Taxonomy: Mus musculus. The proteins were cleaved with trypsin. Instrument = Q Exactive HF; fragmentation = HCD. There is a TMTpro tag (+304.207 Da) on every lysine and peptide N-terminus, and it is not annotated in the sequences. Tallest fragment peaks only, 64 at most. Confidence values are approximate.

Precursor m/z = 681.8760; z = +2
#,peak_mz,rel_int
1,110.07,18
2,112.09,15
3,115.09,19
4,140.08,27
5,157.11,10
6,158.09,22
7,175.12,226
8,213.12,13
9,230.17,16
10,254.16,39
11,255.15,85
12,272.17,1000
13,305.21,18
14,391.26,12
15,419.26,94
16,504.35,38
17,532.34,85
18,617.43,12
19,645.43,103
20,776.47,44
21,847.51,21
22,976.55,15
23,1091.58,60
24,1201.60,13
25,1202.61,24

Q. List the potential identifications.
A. NILMAEDPR
Probability correct: 99%
Runners-up: -

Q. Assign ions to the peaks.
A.
175.12: y1
272.17: y2
419.26: b1
532.34: b2
645.43: b3
776.47: b4
847.51: b5
976.55: b6
1091.58: b7
157.11: y1-H2O
158.09: y1-NH3
254.16: y2-H2O
255.15: y2-NH3
391.26: a1
504.35: a2
617.43: a3
112.09: immonium R-NH3
305.21: cleaved tag

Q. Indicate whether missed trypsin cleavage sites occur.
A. It has none.